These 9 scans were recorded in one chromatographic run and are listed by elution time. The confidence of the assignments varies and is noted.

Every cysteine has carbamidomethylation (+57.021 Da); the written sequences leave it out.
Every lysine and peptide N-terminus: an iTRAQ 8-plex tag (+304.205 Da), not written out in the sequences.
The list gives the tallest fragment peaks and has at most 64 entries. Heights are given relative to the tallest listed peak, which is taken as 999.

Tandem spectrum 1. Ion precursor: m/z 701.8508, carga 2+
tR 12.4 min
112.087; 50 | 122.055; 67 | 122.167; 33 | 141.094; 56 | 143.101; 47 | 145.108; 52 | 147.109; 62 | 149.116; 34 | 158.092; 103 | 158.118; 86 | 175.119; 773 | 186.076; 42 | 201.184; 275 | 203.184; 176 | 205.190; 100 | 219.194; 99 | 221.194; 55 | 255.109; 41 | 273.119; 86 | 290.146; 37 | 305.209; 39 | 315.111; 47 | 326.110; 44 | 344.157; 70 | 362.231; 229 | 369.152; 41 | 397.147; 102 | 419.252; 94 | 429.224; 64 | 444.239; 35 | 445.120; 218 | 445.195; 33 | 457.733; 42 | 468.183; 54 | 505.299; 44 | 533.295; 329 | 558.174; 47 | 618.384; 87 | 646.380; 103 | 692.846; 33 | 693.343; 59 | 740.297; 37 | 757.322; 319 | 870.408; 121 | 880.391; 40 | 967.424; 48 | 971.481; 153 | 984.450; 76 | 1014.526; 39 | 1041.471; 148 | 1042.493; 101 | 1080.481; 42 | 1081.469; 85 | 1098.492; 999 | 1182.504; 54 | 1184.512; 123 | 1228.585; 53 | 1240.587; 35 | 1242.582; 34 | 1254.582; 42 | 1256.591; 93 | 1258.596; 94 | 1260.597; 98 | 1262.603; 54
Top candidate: GGNIGD(-18.01)GGGAADR - probable
Modified residues: dehydration on D6; Matched intensity: 44%; Bond coverage: 7 of 12; Observed mass: 1401.687 Da
Fragment assignments: [(175.119, "y_1"), (290.146, "y_2"), (757.322, "y_9"), (870.408, "y_10"), (984.450, "y_11"), (1041.471, "y_12"), (362.231, "b_1"), (419.252, "b_2"), (533.295, "b_3"), (646.380, "b_4"), (971.481, "b_9"), (1228.585, "b_12"), (158.092, "y_1-NH3"), (273.119, "y_2-NH3"), (344.157, "y_3-NH3"), (740.297, "y_9-NH3"), (967.424, "y_11-NH3"), (505.299, "a_3"), (618.384, "a_4"), (692.846, "prec-H2O++"), (693.343, "prec-NH3++"), (112.087, "immonium R-NH3"), (305.209, "cleaved tag")]

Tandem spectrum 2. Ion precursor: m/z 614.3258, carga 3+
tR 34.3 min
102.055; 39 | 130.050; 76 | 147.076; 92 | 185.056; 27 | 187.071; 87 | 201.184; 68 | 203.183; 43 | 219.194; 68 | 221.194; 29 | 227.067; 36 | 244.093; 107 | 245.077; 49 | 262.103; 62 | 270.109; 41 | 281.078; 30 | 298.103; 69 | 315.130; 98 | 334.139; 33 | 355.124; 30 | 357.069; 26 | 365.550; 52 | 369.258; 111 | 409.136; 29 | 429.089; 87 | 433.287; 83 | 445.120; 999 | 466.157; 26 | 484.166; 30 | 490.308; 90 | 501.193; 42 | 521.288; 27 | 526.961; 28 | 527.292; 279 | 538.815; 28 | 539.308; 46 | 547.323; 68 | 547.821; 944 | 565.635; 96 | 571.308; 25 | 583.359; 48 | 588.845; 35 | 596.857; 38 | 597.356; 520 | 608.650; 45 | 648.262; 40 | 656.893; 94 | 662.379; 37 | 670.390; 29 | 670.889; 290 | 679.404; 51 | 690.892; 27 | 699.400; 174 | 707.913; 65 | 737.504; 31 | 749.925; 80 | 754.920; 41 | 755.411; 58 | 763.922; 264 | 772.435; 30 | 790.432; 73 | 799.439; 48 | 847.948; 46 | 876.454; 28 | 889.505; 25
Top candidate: KQNDVFGEAD(-18.01)Q - likely
Observed mass: 1839.956 Da
Fragment assignments: [(147.076, "y_1"), (244.093, "y_2"), (315.130, "y_3"), (501.193, "y_5"), (648.262, "y_6"), (737.504, "b_1"), (369.258, "b_1++"), (433.287, "b_2++"), (490.308, "b_3++"), (547.821, "b_4++"), (597.356, "b_5++"), (670.889, "b_6++"), (699.400, "b_7++"), (763.922, "b_8++"), (799.439, "b_9++"), (847.948, "b_10++"), (130.050, "y_1-NH3"), (227.067, "y_2-NH3"), (298.103, "y_3-NH3"), (484.166, "y_5-NH3"), (538.815, "b_4-H2O++"), (539.308, "b_4-NH3++"), (588.845, "b_5-NH3++"), (662.379, "b_6-NH3++"), (690.892, "b_7-NH3++"), (754.920, "b_8-H2O++"), (755.411, "b_8-NH3++"), (790.432, "b_9-H2O++"), (608.650, "prec-NH3+++"), (187.071, "GE internal"), (334.139, "FGE internal"), (355.124, "GEAD(-18.01) internal"), (102.055, "immonium E")]

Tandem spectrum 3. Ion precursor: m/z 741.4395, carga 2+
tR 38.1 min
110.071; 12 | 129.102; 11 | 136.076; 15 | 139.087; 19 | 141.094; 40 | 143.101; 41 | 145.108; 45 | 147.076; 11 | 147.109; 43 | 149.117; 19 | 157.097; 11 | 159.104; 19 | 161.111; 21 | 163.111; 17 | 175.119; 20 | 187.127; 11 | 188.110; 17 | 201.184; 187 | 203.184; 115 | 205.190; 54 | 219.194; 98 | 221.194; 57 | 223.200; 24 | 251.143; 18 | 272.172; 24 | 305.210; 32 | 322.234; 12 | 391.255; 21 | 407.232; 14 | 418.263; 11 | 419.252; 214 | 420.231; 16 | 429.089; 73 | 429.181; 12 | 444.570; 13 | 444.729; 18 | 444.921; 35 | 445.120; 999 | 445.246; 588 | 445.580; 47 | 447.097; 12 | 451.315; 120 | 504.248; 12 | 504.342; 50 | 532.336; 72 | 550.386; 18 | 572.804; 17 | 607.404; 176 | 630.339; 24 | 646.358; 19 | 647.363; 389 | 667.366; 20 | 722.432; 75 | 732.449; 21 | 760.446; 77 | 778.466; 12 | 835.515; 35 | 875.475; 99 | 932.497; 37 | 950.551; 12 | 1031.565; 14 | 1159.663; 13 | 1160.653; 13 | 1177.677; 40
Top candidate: NLDIN(+0.98)GVK - confident
Modified residues: deamidation on N5; Matched intensity: 34%; Bond coverage: 7 of 7; Observed mass: 1480.864 Da
Fragment assignments: [(451.315, "y_1"), (550.386, "y_2"), (607.404, "y_3"), (722.432, "y_4"), (835.515, "y_5"), (418.263, "y_5++"), (950.551, "y_6"), (419.252, "b_1"), (532.336, "b_2"), (647.363, "b_3"), (760.446, "b_4"), (875.475, "b_5"), (932.497, "b_6"), (1031.565, "b_7"), (630.339, "b_3-NH3"), (391.255, "a_1"), (504.342, "a_2"), (732.449, "a_4"), (305.210, "cleaved tag")]

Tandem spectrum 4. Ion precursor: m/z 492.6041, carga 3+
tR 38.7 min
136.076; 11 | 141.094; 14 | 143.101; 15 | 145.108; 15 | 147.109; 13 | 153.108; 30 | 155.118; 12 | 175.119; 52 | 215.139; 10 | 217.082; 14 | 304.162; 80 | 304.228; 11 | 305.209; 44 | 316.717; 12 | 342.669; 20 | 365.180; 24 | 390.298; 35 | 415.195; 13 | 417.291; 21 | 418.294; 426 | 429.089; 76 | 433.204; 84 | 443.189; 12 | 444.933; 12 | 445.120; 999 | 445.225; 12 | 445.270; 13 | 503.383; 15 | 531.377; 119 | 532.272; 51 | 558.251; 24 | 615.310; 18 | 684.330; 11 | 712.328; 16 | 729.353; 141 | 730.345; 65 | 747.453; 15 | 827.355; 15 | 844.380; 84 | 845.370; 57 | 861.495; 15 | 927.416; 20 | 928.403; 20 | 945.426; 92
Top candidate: unknown
Observed mass: 1474.790 Da

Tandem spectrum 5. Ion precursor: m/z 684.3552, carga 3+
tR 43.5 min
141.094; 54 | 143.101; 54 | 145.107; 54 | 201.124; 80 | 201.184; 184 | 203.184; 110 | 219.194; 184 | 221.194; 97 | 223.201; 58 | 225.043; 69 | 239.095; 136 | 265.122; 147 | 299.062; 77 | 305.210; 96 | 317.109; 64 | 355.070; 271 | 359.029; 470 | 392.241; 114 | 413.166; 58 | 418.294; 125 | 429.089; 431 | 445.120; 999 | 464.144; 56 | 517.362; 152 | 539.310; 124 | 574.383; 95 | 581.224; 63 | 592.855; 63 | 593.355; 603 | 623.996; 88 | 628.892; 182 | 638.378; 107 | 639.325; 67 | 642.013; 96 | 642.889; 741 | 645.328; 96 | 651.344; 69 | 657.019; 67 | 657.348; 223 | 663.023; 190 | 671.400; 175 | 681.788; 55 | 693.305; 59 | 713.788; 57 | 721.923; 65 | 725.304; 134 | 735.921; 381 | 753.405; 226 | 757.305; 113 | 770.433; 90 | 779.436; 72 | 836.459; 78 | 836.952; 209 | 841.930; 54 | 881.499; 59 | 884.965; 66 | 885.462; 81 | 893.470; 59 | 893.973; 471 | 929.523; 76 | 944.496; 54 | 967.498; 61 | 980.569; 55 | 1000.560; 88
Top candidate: SFVDKVGESN(+0.98)NM(+15.99)V - possible; else SFVDKVGESNN(+0.98)M(+15.99)V - possible
Same sequence; the site is what is uncertain.
Observed mass: 2050.044 Da
Fragment assignments for the first candidate: [(265.122, "y_2"), (581.224, "y_5"), (392.241, "b_1"), (539.310, "b_2"), (638.378, "b_3"), (753.405, "b_4"), (593.355, "b_5++"), (642.889, "b_6++"), (671.400, "b_7++"), (735.921, "b_8++"), (779.436, "b_9++"), (836.952, "b_10++"), (893.973, "b_11++"), (967.498, "b_12++"), (201.124, "y_2-CH4SO"), (770.433, "b_9-H2O++"), (884.965, "b_11-H2O++"), (885.462, "b_11-NH3++"), (663.023, "prec-CH4SO+++"), (317.109, "SN(+0.98)N internal"), (464.144, "SN(+0.98)NM(+15.99) internal"), (305.210, "cleaved tag")]

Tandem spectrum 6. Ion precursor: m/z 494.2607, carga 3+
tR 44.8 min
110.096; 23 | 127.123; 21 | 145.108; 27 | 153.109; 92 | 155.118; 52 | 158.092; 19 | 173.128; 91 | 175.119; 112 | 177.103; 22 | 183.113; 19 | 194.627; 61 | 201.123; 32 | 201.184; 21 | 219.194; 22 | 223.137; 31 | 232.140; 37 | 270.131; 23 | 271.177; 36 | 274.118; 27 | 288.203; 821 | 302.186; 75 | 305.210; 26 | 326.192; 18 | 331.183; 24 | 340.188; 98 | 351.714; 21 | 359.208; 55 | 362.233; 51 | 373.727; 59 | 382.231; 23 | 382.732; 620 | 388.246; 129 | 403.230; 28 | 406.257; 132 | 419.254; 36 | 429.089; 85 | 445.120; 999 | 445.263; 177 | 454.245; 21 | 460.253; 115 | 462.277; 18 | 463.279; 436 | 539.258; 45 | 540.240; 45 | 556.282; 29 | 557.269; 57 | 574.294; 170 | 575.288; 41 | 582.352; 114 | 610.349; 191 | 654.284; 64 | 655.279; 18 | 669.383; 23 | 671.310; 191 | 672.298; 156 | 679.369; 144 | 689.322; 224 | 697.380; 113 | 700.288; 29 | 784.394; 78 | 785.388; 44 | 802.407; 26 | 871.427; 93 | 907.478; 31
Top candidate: TGFSLD(-18.01)NGDLR - possible; else TGFS(-18.01)LDNGDLR - unlikely
Same sequence; the site is what is uncertain.
Observed mass: 1479.760 Da
Fragment assignments for the first candidate: [(175.119, "y_1"), (288.203, "y_2"), (403.230, "y_3"), (460.253, "y_4"), (574.294, "y_5"), (671.310, "y_6"), (784.394, "y_7"), (871.427, "y_8"), (406.257, "b_1"), (463.279, "b_2"), (610.349, "b_3"), (697.380, "b_4"), (907.478, "b_6"), (158.092, "y_1-NH3"), (271.177, "y_2-NH3"), (556.282, "y_5-H2O"), (557.269, "y_5-NH3"), (654.284, "y_6-NH3"), (679.369, "b_4-H2O"), (582.352, "a_3"), (669.383, "a_4"), (173.128, "SL-CO internal"), (183.113, "SL-H2O internal"), (201.123, "SL internal"), (305.210, "cleaved tag"), (575.288, "y_5 isotope"), (655.279, "y_6-NH3 isotope"), (785.388, "y_7 isotope")]

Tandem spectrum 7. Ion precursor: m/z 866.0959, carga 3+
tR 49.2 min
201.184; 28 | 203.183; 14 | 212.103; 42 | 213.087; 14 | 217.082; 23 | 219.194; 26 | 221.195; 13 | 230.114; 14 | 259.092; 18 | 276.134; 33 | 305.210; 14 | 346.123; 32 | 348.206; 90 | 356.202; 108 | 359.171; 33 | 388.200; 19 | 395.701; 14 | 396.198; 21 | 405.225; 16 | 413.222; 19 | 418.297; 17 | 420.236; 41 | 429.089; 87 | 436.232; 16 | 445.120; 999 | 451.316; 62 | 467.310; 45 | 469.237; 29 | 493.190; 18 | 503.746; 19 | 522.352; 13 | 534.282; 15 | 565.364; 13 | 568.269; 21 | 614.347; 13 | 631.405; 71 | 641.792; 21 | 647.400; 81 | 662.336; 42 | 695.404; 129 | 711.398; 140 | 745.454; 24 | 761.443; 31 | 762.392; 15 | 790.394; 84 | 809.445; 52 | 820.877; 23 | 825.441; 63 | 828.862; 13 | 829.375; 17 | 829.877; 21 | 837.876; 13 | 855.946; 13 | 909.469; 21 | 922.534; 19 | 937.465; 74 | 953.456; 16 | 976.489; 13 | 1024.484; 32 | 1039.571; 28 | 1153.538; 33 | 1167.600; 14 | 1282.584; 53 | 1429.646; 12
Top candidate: DGGQQFSEEFQTLNPM(+31.99)K - probable
Modified residues: dioxidation on M16; Matched intensity: 29%; Bond coverage: 14 of 16; Observed mass: 2595.266 Da
Fragment assignments: [(451.316, "y_1"), (614.347, "y_2"), (711.398, "y_3"), (356.202, "y_3++"), (825.441, "y_4"), (413.222, "y_4++"), (1039.571, "y_6"), (420.236, "b_1"), (534.282, "b_3"), (662.336, "b_4"), (790.394, "b_5"), (937.465, "b_6"), (1024.484, "b_7"), (1153.538, "b_8"), (1282.584, "b_9"), (1429.646, "b_10"), (762.392, "a_5"), (909.469, "a_6"), (346.123, "SEE internal"), (493.190, "FSEE internal"), (305.210, "cleaved tag")]

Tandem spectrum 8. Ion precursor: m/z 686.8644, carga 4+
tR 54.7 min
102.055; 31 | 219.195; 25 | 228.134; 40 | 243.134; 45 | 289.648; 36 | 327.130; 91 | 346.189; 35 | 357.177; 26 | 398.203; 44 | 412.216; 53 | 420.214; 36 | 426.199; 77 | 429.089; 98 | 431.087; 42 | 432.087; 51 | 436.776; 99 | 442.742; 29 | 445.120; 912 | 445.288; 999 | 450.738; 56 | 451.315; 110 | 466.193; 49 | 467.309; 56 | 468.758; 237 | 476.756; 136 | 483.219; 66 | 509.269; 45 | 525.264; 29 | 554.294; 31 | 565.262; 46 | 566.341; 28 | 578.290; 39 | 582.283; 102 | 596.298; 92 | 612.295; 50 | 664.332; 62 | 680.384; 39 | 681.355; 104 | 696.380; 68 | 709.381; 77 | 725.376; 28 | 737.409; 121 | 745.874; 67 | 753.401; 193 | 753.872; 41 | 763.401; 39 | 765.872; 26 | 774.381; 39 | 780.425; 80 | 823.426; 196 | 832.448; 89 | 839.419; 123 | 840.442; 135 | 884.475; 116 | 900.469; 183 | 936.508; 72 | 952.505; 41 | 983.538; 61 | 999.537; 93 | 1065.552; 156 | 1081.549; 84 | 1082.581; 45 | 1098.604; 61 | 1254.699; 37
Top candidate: GM(+31.99)SLNLEPDNVGVVVFGNDK - probable
Modified residues: dioxidation on M2; Matched intensity: 21%; Bond coverage: 12 of 19; Observed mass: 2743.428 Da
Fragment assignments: [(451.315, "y_1"), (566.341, "y_2"), (680.384, "y_3"), (737.409, "y_4"), (884.475, "y_5"), (442.742, "y_5++"), (983.538, "y_6"), (832.448, "y_13++"), (525.264, "b_2"), (612.295, "b_3"), (725.376, "b_4"), (839.419, "b_5"), (952.505, "b_6"), (1081.549, "b_7"), (327.130, "PDN internal"), (357.177, "NLE internal"), (426.199, "PDNV internal"), (483.219, "PDNVG internal"), (582.283, "PDNVGV internal"), (102.055, "immonium E")]

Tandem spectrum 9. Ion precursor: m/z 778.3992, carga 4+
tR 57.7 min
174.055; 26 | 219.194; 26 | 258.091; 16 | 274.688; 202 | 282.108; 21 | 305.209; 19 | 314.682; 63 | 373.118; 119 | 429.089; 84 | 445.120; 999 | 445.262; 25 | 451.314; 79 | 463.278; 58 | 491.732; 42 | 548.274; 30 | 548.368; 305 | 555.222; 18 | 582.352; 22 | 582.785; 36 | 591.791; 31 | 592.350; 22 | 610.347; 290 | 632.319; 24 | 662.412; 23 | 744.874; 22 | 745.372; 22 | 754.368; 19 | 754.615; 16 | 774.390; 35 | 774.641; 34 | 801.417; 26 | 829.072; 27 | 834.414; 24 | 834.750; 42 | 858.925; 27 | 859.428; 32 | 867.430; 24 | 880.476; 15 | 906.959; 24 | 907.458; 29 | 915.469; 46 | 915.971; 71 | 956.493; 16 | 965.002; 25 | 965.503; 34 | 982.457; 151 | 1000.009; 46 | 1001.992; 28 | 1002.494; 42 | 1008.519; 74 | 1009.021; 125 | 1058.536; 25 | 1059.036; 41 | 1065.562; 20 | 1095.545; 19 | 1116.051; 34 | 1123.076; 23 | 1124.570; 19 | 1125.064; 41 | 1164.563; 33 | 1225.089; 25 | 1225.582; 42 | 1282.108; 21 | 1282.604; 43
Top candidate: GTFPCDISVLDIHQDLDW(+31.99)NPK - probable
Modified residues: dioxidation on W18; Matched intensity: 59%; Bond coverage: 16 of 20; Observed mass: 3109.568 Da
Fragment assignments: [(451.314, "y_1"), (548.368, "y_2"), (274.688, "y_2++"), (662.412, "y_3"), (880.476, "y_4"), (744.874, "y_9++"), (801.417, "y_10++"), (858.925, "y_11++"), (915.469, "y_12++"), (965.002, "y_13++"), (1008.519, "y_14++"), (834.414, "y_18+++"), (463.278, "b_2"), (610.347, "b_3"), (867.430, "b_5"), (982.457, "b_6"), (1095.545, "b_7"), (1001.992, "b_15++"), (1058.536, "b_16++"), (1116.051, "b_17++"), (1225.089, "b_18++"), (1282.108, "b_19++"), (906.959, "y_12-NH3++"), (956.493, "y_13-NH3++"), (1000.009, "y_14-NH3++"), (445.262, "b_2-H2O"), (1164.563, "b_8-H2O"), (582.352, "a_3"), (258.091, "PC internal"), (373.118, "PCD internal"), (305.209, "cleaved tag"), (745.372, "y_9++ isotope"), (834.750, "y_18+++ isotope"), (859.428, "y_11++ isotope"), (907.458, "y_12-NH3++ isotope"), (915.971, "y_12++ isotope"), (965.503, "y_13++ isotope"), (1002.494, "b_15++ isotope"), (1009.021, "y_14++ isotope"), (1059.036, "b_16++ isotope"), (1225.582, "b_18++ isotope"), (1282.604, "b_19++ isotope")]

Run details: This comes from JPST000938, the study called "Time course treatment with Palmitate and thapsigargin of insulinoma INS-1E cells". Species sampled: Rattus rattus. The sample: material: INS-1E insulinoma cells; strain: INS-1E. Protease used: trypsin. Instrument used: LTQ Orbitrap Velos. Fragmentation used: HCD.